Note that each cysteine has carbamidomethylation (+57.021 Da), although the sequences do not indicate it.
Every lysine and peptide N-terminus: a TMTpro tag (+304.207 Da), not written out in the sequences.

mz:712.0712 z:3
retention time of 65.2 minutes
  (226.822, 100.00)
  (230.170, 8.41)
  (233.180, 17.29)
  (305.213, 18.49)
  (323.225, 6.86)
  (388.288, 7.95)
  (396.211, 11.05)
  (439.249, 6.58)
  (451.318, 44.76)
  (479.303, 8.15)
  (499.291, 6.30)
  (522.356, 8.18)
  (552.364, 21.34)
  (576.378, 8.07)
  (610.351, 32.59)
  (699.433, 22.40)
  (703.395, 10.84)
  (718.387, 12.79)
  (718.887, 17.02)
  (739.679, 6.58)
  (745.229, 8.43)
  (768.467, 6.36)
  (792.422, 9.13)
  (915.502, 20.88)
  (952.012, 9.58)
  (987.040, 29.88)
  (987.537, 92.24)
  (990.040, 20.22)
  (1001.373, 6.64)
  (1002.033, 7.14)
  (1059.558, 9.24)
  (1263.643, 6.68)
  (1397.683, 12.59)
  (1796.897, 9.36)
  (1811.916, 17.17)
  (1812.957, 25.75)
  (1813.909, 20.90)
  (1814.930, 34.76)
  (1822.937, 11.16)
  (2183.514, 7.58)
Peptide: KGYFDSEFTK (secure)
Modifications: only the fixed ones; Chemical formula: C81[13C]21H155N15[15N]6O27; Calculated mass: 2133.1928 Da; Precursor error: -0.5 ppm; Precursor neutral mass: 2133.192 Da
Matched peaks:
  (226.822, 100.00) [n/a]
  (230.170, 8.41) [n/a]
  (233.180, 17.29) [n/a]
  (305.213, 18.49) [tag ion]
  (323.225, 6.86) [n/a]
  (388.288, 7.95) [n/a]
  (396.211, 11.05) [n/a]
  (439.249, 6.58) [n/a]
  (451.318, 44.76) [y1]
  (479.303, 8.15) [b3++]
  (499.291, 6.30) [n/a]
  (522.356, 8.18) [n/a]
  (552.364, 21.34) [y2]
  (576.378, 8.07) [n/a]
  (610.351, 32.59) [b5++]
  (699.433, 22.40) [y3]
  (703.395, 10.84) [n/a]
  (718.387, 12.79) [b7++]
  (718.887, 17.02) [b7++ M+1]
  (739.679, 6.58) [n/a]
  (745.229, 8.43) [n/a]
  (768.467, 6.36) [n/a]
  (792.422, 9.13) [n/a]
  (915.502, 20.88) [y5]
  (952.012, 9.58) [n/a]
  (987.040, 29.88) [n/a]
  (987.537, 92.24) [n/a]
  (990.040, 20.22) [n/a]
  (1001.373, 6.64) [n/a]
  (1002.033, 7.14) [n/a]
  (1059.558, 9.24) [n/a]
  (1263.643, 6.68) [n/a]
  (1397.683, 12.59) [y9]
  (1796.897, 9.36) [n/a]
  (1811.916, 17.17) [n/a]
  (1812.957, 25.75) [n/a]
  (1813.909, 20.90) [n/a]
  (1814.930, 34.76) [n/a]
  (1822.937, 11.16) [n/a]
  (2183.514, 7.58) [n/a]

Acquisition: Digestion enzyme: trypsin. MS/MS acquired on Orbitrap Fusion Lumos.